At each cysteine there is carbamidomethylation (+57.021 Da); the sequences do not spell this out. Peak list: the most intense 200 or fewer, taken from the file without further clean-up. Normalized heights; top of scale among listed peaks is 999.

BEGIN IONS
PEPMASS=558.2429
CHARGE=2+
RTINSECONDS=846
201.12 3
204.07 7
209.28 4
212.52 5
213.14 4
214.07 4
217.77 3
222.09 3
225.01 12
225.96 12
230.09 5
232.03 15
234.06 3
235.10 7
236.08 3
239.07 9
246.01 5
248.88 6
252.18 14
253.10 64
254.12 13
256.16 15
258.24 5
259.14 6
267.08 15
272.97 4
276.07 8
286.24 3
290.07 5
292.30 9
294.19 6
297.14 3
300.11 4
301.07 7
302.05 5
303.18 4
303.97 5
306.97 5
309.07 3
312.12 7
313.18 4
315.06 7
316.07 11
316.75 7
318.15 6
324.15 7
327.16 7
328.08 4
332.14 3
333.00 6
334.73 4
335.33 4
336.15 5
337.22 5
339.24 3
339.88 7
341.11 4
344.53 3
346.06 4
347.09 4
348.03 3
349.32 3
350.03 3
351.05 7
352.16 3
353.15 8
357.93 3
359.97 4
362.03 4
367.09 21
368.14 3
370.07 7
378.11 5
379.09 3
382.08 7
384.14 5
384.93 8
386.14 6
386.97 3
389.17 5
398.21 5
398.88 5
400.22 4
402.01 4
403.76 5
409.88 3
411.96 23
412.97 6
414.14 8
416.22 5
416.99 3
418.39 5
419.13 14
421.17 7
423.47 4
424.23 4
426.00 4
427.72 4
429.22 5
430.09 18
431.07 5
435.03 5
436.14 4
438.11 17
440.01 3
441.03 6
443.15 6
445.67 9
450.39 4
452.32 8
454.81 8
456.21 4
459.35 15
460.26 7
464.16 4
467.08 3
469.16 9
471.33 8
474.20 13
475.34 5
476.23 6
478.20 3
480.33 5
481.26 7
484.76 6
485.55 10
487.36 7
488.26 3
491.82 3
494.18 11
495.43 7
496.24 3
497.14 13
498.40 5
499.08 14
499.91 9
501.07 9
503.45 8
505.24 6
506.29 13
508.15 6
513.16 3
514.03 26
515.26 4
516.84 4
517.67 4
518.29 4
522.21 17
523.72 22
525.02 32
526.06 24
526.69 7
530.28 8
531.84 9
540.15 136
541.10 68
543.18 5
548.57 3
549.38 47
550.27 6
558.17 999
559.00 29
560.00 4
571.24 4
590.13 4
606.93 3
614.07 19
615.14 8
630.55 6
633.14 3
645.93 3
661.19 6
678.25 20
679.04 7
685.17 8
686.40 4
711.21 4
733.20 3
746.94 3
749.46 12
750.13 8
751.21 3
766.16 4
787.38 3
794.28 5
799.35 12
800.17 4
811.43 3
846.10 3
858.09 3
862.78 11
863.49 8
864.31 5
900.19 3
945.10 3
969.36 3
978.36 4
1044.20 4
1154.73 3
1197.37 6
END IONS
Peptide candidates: {"DHNAPESM(ox)AK": "confident"}
Intensity explained: 8%
Backbone bonds with an ion: 4 of 9
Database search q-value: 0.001
Protein match: Uncharacterized transporter YdgF (ydgF, P96704)
Protein positions: 323-332
Order not shown by the fragments: D1-H2, P5-A9
Matched peaks:
678.25 → y6
749.46 → y7
253.10 → b2
367.09 → b3
438.11 → b4
969.36 → b9
350.03 → b3-NH3
225.01 → a2
549.38 → p-H2O 2+
368.14 → b3 iso1

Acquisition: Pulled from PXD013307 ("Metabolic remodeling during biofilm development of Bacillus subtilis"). Sample: Bacillus subtilis subsp. subtilis NCIB 3610 = ATCC 6051 = DSM 10. The sample: strain: NCIB 3610; material: pellicle biofilm cells; time: 28 h. Digestion: trypsin. For these spectra the fragmentation method was HCD. Expect fragment mass errors of up to 0.5 m/z.